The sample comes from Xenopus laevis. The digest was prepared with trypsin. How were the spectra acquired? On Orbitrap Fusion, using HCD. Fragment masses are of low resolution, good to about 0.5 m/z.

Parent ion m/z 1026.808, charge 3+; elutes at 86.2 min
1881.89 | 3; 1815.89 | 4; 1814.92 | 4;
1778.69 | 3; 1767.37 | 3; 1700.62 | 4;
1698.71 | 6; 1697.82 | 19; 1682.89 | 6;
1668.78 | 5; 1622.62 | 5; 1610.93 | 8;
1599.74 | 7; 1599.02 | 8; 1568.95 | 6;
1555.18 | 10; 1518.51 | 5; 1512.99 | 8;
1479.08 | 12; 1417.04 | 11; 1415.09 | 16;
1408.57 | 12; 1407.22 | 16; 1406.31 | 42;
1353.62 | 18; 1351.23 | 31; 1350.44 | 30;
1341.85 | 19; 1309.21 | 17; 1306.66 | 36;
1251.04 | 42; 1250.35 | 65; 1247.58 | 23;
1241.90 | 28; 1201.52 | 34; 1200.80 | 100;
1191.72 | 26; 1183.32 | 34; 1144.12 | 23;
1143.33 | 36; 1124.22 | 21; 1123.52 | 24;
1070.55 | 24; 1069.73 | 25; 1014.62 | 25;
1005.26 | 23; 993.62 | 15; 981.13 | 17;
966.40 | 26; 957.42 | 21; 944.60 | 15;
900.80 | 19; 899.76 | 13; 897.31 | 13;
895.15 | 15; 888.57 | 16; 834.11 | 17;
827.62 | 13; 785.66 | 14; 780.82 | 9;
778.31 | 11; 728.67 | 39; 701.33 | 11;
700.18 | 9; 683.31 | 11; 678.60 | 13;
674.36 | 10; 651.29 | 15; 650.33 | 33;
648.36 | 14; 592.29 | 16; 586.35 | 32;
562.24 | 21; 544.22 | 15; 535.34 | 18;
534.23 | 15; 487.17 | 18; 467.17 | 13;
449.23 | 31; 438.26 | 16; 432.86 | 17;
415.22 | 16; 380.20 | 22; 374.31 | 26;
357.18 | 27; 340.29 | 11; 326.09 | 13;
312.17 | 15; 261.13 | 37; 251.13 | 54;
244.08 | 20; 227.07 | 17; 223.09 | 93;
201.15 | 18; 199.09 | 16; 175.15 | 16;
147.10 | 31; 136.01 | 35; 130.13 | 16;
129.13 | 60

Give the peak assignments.
- y(1) +K, 147.10
- y(2) +N, 261.13
- y(3) +I, 374.31
- y(5) +PD, 586.35
- y(8) +WAN, 957.42
- y(12)^2+, 728.67
- y(18)^2+, 1069.73
- y(19)^2+ +F, 1143.33
- y(20)^2+ +D, 1200.80
- y(21)^2+ +V, 1250.35
- y(22)^2+ +L, 1306.66
- y(23)^2+ +S, 1350.44
- y(24)^2+ +E, 1415.09
- b(2) +SY, 251.13
- b(3) +E, 380.20
- b(4) +S, 467.17
- b(6)^2+ +LV, 340.29
- y(1)-18, 129.13
- y(3)-17, 357.18
- y(6)-17, 683.31
- y(14)-17, 1668.78
- y(20)-18^2+, 1191.72
- b(4)-18, 449.23
- b(5)-18, 562.24
- a(2), 223.09
- Imm-Y, 136.01

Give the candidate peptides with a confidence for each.
SYESLVDFDSHLDDLRNDWANPDINK
Conf.: 99%

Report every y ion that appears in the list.
y1, y2, y3, y5, y8, y12, y18, y19, y20, y21, y22, y23 and y24.

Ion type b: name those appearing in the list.
b2, b3, b4 and b6.